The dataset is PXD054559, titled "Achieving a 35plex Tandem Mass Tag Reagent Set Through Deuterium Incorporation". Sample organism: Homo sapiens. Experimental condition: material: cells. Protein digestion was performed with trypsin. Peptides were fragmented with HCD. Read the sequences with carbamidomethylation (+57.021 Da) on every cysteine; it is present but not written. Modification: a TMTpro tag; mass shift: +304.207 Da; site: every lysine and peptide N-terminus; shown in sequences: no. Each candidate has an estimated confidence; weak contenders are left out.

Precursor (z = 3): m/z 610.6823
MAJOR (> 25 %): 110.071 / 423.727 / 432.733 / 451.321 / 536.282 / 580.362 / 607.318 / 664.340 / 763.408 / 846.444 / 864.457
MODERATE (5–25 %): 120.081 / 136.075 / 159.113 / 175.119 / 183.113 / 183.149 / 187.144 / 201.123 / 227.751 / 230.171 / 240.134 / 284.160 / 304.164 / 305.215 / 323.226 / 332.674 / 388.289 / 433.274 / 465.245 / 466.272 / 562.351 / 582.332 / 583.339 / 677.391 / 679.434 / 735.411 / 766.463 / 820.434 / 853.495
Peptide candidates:
1. CAAGVTISSVEK (confidence 0.99)
Monoisotopic mass: 1829.0214 Da; Precursor error: +2.0 ppm; Cleavages seen: 11 of 11; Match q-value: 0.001; Measured neutral mass: 1829.025 Da; Order taken from the database: none
Peaks accounted for: {"664.340": "b4", "451.321": "y1", "580.362": "y2", "846.444": "b6-H2O", "763.408": "b5", "864.457": "b6", "607.318": "b3", "536.282": "b2", "853.495": "y5", "305.215": "cleaved tag", "562.351": "y2-H2O", "766.463": "y4", "679.434": "y3", "465.245": "b1", "183.113": "internal VT-H2O", "201.123": "internal VT", "735.411": "a5"}